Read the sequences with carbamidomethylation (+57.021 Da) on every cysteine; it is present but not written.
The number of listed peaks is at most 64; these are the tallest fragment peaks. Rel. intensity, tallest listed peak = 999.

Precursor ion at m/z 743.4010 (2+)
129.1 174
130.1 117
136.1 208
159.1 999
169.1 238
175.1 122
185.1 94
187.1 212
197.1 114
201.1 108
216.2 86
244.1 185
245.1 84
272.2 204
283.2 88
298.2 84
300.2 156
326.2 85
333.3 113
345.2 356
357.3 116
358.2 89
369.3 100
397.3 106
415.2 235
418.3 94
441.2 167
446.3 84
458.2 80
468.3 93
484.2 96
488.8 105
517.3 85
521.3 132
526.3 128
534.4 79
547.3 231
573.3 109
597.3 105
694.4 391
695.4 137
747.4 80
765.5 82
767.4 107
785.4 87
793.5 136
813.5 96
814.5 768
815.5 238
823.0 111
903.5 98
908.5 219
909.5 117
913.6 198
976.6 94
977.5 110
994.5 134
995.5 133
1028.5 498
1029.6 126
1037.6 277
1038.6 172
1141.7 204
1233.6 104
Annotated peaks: 129.1 [y1-H2O+] | 345.2 [b3+] | 418.3 [y4+] | 458.2 [b4+] | 517.3 [y5+] | 573.3 [b5+] | 814.5 [y8+] | 815.5 [y8+ 13C] | 913.6 [y9+] | 1028.5 [y10+] | 1029.6 [y10+ 13C] | 1141.7 [y11+]
Assignment: SAWLDVPSLVEAAK (high, 99%)
Mods: none | Elemental formula: C68H108N16O21 | Intensity explained: 27% | Backbone bonds with an ion: 6 of 13 | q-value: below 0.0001 | Stretches of unproven order: S1-W3, P7-L9, E11-K14

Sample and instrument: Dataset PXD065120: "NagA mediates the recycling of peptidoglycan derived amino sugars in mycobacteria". Sample: Mycolicibacterium smegmatis. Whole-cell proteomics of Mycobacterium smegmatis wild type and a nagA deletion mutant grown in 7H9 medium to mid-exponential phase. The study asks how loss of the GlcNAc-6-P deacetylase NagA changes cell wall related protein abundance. Recorded for this sample: material: whole cells; medium: Middlebrook 7H9; time: mid-exponential phase (OD600 0.8); genotype: wild type. Digested with trypsin. Recorded on Orbitrap Fusion. Low-resolution MS/MS; allow 0.5 m/z on fragment masses.